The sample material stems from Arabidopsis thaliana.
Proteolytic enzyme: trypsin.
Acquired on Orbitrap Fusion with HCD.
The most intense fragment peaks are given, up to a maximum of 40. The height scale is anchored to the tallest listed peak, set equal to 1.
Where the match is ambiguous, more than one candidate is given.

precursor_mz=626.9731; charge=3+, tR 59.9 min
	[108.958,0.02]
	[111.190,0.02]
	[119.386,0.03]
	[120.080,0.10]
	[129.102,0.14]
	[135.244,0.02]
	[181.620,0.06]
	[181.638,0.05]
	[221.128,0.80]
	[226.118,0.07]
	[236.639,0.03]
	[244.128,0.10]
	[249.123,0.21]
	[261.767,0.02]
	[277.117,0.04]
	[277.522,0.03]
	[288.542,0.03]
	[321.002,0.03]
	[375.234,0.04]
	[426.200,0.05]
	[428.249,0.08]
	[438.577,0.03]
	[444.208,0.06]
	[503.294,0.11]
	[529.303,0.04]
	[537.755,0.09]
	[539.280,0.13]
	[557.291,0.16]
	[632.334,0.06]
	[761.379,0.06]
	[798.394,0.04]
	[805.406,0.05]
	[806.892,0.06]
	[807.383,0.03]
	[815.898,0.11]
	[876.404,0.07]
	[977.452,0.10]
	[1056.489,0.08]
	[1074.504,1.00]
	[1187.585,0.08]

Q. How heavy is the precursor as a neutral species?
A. The neutral mass is 1877.897 Da, from (m/z − 1.00728) × 3.

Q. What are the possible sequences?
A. TFEADKIPTDEEQLSR
Reliability: confident

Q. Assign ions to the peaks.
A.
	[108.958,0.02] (none)
	[111.190,0.02] (none)
	[119.386,0.03] (none)
	[120.080,0.10] (imm(F))
	[129.102,0.14] (none)
	[135.244,0.02] (none)
	[181.620,0.06] (none)
	[181.638,0.05] (none)
	[221.128,0.80] (a2)
	[226.118,0.07] (none)
	[236.639,0.03] (none)
	[244.128,0.10] (internal DK)
	[249.123,0.21] (b2)
	[261.767,0.02] (none)
	[277.117,0.04] (internal FE)
	[277.522,0.03] (none)
	[288.542,0.03] (none)
	[321.002,0.03] (none)
	[375.234,0.04] (y3)
	[426.200,0.05] (none)
	[428.249,0.08] (internal ADKI)
	[438.577,0.03] (none)
	[444.208,0.06] (internal EADK)
	[503.294,0.11] (y4)
	[529.303,0.04] (none)
	[537.755,0.09] (y9++)
	[539.280,0.13] (none)
	[557.291,0.16] (none)
	[632.334,0.06] (y5)
	[761.379,0.06] (y6)
	[798.394,0.04] (none)
	[805.406,0.05] (b7)
	[806.892,0.06] (y14-H2O++)
	[807.383,0.03] (y14-NH3++)
	[815.898,0.11] (y14++)
	[876.404,0.07] (y7)
	[977.452,0.10] (y8)
	[1056.489,0.08] (y9-H2O)
	[1074.504,1.00] (y9)
	[1187.585,0.08] (y10)

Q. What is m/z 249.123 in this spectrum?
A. For m/z 249.123, the assignment is b2: the first 2 residues (TF), charge 1+.

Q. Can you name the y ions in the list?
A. y3, y4, y5, y6, y7, y8, y9, y10 and y14.

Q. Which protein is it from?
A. Calcium-transporting ATPase 10, plasma membrane-type (ACA10, Q9SZR1), residues 653 to 668; number of other genes with the same peptide: 2.

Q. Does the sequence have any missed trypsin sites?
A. The missed-cleavage count is 1, with no cut after K6.